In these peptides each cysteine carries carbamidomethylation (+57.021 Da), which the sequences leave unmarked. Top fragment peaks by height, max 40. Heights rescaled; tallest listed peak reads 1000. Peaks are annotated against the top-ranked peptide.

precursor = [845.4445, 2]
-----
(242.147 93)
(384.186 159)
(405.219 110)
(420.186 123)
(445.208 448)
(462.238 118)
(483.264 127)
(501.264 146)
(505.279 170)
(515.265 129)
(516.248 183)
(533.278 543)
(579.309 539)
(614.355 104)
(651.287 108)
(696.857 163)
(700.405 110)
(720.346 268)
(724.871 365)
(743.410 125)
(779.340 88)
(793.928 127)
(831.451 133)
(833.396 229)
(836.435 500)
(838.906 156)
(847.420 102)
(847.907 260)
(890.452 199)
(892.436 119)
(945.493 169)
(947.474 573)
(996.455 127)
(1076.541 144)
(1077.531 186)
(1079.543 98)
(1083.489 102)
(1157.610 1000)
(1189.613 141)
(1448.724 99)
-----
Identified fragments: 720.346: y7, 890.452: y9, 947.474: y10, 1157.610: y12, 579.309: y12 2+, 1448.724: y15, 724.871: y15 2+, 242.147: b2, 462.238: b4, 533.278: b5, 743.410: b7, 445.208: b4-NH3, 515.265: b5-H2O, 516.248: b5-NH3, 505.279: a5, 836.435: precursor-H2O 2+
Rank 1: QIYGAPLGGLGCGTIGR
Certainty: 45%
Other candidates: QIYGAPIGGLGCGTIGR 45%
The sequence fits with Ile and with Leu.
Measured neutral mass: 1688.874 Da

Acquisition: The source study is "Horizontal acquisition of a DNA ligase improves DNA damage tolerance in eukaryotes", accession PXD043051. This one is from Adineta vaga. The sample: material: whole animal soluble protein extract. Proteolysis: trypsin. Spectrometer: timsTOF Pro.